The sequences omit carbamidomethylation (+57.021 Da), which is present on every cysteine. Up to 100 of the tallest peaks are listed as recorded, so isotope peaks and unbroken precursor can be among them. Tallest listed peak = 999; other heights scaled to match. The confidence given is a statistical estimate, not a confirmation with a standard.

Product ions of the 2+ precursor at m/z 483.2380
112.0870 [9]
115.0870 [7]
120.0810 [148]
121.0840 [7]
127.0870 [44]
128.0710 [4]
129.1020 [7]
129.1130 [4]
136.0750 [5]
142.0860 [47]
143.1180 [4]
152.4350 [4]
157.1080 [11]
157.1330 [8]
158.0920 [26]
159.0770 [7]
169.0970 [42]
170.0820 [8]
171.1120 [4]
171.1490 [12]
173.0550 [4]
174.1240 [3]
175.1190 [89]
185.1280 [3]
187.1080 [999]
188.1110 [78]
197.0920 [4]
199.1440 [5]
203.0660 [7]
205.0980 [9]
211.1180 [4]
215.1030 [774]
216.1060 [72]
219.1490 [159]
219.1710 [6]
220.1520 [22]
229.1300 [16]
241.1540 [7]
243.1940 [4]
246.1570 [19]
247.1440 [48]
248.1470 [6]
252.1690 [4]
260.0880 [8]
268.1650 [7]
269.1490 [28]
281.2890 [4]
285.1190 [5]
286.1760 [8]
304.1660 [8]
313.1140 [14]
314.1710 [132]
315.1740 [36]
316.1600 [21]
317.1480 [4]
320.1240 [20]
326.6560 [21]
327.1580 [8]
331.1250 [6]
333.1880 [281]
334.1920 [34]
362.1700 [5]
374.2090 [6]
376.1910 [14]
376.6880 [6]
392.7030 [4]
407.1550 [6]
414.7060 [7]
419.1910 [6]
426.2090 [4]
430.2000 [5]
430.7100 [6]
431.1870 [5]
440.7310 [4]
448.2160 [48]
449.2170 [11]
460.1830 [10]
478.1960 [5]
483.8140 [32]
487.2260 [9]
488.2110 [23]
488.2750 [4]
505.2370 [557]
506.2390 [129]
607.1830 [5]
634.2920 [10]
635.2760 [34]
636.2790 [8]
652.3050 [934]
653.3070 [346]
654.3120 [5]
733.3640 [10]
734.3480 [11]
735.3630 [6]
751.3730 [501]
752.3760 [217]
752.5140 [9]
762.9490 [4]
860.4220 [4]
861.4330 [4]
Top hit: DVVFGDSAR
Chance of being right: 99%
Not ruled out: none found
Precursor mass error: +0.0 ppm
Share of listed intensity explained: 94%
Bonds covered: 7 of 8
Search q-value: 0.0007
Source protein: Chaperonin GroEL (groEL, P58723)
Location: 5-13
Explained peaks: 175.1190 (y1 +R), 246.1570 (y2 +A), 333.1880 (y3 +S), 448.2160 (y4 +D), 505.2370 (y5 +G), 652.3050 (y6 +F), 326.6560 (y6²⁺), 751.3730 (y7 +V), 376.1910 (y7²⁺), 215.1030 (b2 +DV), 314.1710 (b3 +V), 157.1080 (y1-H2O), 158.0920 (y1-NH3), 229.1300 (y2-NH3), 316.1600 (y3-NH3), 430.2000 (y4-H2O), 431.1870 (y4-NH3), 487.2260 (y5-H2O), 488.2110 (y5-NH3), 634.2920 (y6-H2O), 635.2760 (y6-NH3), 733.3640 (y7-H2O), 734.3480 (y7-NH3), 197.0920 (b2-H2O), 187.1080 (a2), 286.1760 (a3), 159.0770 (SA internal), 171.1490 (VV-CO internal), 173.0550 (GD internal), 199.1440 (VV internal), 203.0660 (DS internal), 205.0980 (FG internal), 219.1490 (VF-CO internal), 247.1440 (VF internal), 260.0880 (GDS internal), 304.1660 (VFG internal), 320.1240 (FGD internal), 331.1250 (GDSA internal), 407.1550 (FGDS internal), 419.1910 (VFGD internal), 112.0870 (imm. R-NH3), 120.0810 (imm. F), 129.1130 (imm. R), 121.0840 (imm. F iso1), 188.1110 (a2 iso1), 216.1060 (b2 iso1), 220.1520 (VF-CO internal iso1), 248.1470 (VF internal iso1), 315.1740 (b3 iso1), 327.1580 (y6²⁺ iso1), 334.1920 (y3 iso1), 449.2170 (y4 iso1), 506.2390 (y5 iso1), 636.2790 (y6-NH3 iso1), 653.3070 (y6 iso1), 654.3120 (y6 iso2), 752.3760 (y7 iso1)

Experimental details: The study covers Homo sapiens and Burkholderia thailandensis. Conditions of this sample: extract: total lysate (input); fraction: gel band 9. Enzyme: trypsin. Analysis was carried out on Q Exactive.